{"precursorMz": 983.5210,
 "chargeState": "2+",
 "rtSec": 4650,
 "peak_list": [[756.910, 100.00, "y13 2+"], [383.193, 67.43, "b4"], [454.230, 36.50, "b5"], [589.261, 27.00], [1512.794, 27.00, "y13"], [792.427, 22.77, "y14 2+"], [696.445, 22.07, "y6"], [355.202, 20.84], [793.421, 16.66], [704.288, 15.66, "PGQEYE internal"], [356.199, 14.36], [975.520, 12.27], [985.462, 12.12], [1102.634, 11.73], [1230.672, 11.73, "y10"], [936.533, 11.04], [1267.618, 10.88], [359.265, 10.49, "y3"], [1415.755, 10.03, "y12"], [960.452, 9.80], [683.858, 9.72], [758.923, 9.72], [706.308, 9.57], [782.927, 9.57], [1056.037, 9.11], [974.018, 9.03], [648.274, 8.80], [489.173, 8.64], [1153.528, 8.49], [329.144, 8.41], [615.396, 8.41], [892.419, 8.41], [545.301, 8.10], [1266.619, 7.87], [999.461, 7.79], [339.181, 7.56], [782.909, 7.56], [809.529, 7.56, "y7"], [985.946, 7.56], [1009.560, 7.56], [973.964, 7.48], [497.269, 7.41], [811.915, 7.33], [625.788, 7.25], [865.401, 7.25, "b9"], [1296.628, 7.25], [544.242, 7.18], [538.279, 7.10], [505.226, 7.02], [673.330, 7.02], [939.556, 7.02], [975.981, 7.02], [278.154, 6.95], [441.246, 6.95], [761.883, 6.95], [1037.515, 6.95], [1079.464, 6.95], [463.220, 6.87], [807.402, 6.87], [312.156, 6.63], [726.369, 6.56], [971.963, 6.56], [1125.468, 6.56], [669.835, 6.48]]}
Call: (-17.03)-QTGLAPGQEYEISLHIVK
Est. probability: 90%
Modified residues: cyclisation to pyroglutamate on the N-terminus
Formula: C89H140N22O28
Theoretical neutral mass: 1965.0207 Da
Intensity explained: 42%
Bonds covered: 8 of 17
Taxon: Homo sapiens
Precursor neutral mass: 1965.027 Da

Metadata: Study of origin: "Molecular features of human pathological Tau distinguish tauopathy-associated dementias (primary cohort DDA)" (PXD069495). Species: Homo sapiens. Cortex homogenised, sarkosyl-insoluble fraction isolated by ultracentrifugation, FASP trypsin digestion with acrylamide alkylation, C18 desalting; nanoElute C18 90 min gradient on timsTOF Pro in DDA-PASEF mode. Digestion protease: trypsin. Mass spectrometer used: timsTOF Pro.